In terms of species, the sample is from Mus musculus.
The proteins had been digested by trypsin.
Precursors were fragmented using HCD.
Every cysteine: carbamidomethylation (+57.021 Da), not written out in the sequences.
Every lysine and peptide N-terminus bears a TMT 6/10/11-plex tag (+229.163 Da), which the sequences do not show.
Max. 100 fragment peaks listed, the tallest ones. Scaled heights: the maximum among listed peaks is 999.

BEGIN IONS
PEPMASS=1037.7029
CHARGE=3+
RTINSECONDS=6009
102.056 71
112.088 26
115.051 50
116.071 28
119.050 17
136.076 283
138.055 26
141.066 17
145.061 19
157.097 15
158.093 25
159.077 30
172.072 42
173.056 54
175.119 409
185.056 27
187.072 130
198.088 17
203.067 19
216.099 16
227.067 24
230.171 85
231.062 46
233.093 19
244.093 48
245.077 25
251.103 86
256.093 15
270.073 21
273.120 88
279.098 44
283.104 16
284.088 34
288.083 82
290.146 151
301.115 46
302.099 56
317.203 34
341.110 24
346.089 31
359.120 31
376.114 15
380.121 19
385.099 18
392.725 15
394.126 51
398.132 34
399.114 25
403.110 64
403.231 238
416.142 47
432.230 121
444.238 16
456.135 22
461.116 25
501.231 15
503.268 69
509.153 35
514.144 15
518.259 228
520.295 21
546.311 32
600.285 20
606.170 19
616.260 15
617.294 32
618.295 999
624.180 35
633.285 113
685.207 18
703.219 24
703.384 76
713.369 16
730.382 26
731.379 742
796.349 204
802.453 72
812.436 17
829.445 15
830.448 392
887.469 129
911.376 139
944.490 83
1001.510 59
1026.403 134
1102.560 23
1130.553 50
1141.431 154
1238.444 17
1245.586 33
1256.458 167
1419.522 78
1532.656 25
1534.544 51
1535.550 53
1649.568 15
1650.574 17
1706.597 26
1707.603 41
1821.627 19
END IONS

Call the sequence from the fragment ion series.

Precursor record: m/z 1037.7029 | charge 3+ | neutral mass 3110.087 Da.

Beginning at water plus a proton (19.018), read the y ions from the C-terminus:
y1 175.119: +156.101 = R
y2 290.146: +115.027 = D
y3 403.231: +113.085 = L/I
y4 518.259: +115.028 = D
y5 633.285: +115.026 = D
MH+ minus the last y ion: 2477.81 = a gap of unknown composition

b-ion series, N-terminus onward, starting at 1.007 (a proton):
b1 317.203: +316.196 = S with the terminal +229.16
b2 432.230: +115.027 = D
b3 503.268: +71.038 = A
b4 618.295: +115.027 = D
b5 731.379: +113.084 = L/I
b6 830.448: +99.069 = V
b7 887.469: +57.021 = G
b8 944.490: +57.021 = G
b9 1001.510: +57.020 = G
b10 1130.553: +129.043 = E
b11 1245.586: +115.033 = D
b 1532.656: +287.070 = a gap of unknown composition

b 1532.656 plus y 633.285 differs from the neutral mass plus two protons by 946.16 = a gap of unknown composition

Result: SDADLVGGGED<287.070><946.16>DDLDR, incomplete where a mass is shown. L = Leu or Ile.

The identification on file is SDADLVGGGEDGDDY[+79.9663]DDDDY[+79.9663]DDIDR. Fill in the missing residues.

GDD accounts for the 287.070 gap (calc. 287.075).
Y[+79.9663]DDDDY[+79.9663] accounts for the 946.16 gap (calc. 946.167).
Total: 3110.091 Da calculated, 3110.087 Da from the precursor.

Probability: 99%
Fragment matches:
mz,ion
175.119,y1
290.146,y2
403.231,y3
518.259,y4
633.285,y5
317.203,b1
432.230,b2
503.268,b3
618.295,b4
731.379,b5
830.448,b6
887.469,b7
944.490,b8
1001.510,b9
1130.553,b10
1245.586,b11
1532.656,b14
158.093,y1-NH3
273.120,y2-NH3
501.231,y4-NH3
616.260,y5-NH3
600.285,b4-H2O
713.369,b5-H2O
812.436,b6-H2O
703.384,a5
802.453,a6
1102.560,a10
115.051,GG internal
145.061,DG-CO internal
157.097,VG internal
159.077,DA-CO internal
172.072,GGG internal
173.056,DG internal
187.072,DA internal
203.067,DD-CO internal
227.067,ED-H2O internal
231.062,DD internal
244.093,GGE internal
245.077,ED internal
288.083,DGD internal
301.115,GGGE internal
302.099,DAD internal
346.089,DDD internal
359.120,GGED internal
403.110,DGDD internal
461.116,DDDD internal
102.056,Imm-E
112.088,Imm-R-NH3
136.076,Imm-Y
230.171,cleaved tag